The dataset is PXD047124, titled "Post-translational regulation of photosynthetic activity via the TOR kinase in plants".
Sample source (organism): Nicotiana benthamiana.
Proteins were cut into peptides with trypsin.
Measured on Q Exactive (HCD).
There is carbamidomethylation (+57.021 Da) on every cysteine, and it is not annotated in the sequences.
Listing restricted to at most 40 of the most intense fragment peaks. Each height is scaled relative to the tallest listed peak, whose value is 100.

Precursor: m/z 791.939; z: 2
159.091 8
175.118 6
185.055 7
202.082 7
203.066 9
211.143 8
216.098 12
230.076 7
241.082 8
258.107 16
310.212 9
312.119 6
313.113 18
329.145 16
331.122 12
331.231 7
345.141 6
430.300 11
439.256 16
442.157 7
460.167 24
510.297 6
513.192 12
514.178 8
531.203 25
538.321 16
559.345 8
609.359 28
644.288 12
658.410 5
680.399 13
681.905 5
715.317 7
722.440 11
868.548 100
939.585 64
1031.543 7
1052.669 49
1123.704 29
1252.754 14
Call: DSQEALAPLVEVAIK (confidence 50%); alternatively DSQEALAPLVEVALK (confidence 50%)
These differ only by I and L, which have the same mass.
Neutral mass: 1581.863 Da
Ion assignments under the best match:
m/z 185.06: b2-H2O
m/z 203.07: b2
m/z 211.14: internal PL
m/z 216.10: internal SQ
m/z 258.11: internal QE
m/z 310.21: internal PLV
m/z 313.11: b3-H2O
m/z 329.15: internal QEA
m/z 331.12: b3
m/z 331.23: y3
m/z 345.14: internal SQE
m/z 430.30: y4
m/z 439.26: internal PLVE
m/z 442.16: b4-H2O
m/z 460.17: b4
m/z 513.19: b5-H2O
m/z 514.18: b5-NH3
m/z 531.20: b5
m/z 538.32: internal PLVEV
m/z 559.35: y5
m/z 609.36: internal PLVEVA
m/z 644.29: b6
m/z 658.41: y6
m/z 681.91: y13-H2O++
m/z 715.32: b7
m/z 868.55: y8
m/z 939.59: y9
m/z 1052.67: y10
m/z 1123.70: y11
m/z 1252.75: y12